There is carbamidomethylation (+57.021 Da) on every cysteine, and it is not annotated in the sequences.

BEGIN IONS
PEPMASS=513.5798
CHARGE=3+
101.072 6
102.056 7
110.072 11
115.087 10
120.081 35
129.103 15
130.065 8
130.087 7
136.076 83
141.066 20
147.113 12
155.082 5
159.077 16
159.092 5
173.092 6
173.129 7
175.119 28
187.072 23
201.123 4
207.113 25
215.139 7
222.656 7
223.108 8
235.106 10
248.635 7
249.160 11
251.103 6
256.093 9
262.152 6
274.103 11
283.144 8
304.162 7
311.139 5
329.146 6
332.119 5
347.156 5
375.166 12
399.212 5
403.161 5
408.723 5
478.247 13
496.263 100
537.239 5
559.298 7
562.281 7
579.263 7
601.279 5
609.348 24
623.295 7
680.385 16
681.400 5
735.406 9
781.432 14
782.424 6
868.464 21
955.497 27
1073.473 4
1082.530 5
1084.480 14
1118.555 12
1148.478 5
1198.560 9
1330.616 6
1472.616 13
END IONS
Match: ADSFYSSTALPHSR (0.99)
PTMs: none; Precursor mass error: +0.9 ppm; Explained intensity: 67%; Bonds covered: 12 of 13; Protein: DAGKc domain-containing protein (Tb07.27M11.420, Q57WS6)
Peaks accounted for:
496.263,y4
136.076,immonium Y
120.081,immonium F
175.119,y1
955.497,y9
207.113,int(SF-CO)
609.348,y5
187.072,b2
868.464,y8
680.385,y6
159.077,a2
781.432,y7
478.247,y9(2+)
1118.555,y10
274.103,b3
110.072,immonium H
235.106,int(SF)
256.093,b3-H2O
223.108,int(YS-CO)
283.144,int(FY-CO)
248.635,y4(2+)
173.092,int(TA)
251.103,int(YS)
262.152,y2
399.212,y3
311.139,int(FY)
403.161,b4-H2O
347.156,int(SSTA)
155.082,int(TA-H2O)

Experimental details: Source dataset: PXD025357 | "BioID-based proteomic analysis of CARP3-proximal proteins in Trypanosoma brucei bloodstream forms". Organism of origin: Trypanosoma brucei. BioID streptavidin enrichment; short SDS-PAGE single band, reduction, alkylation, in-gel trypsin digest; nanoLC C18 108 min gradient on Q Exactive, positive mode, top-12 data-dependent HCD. Conditions of this sample: material: cells; time: bloodstream form. The peptides come from proteins digested with trypsin. Spectra from Q Exactive. Where isotope peaks gave a fragment's charge, it was converted to its singly charged m/z.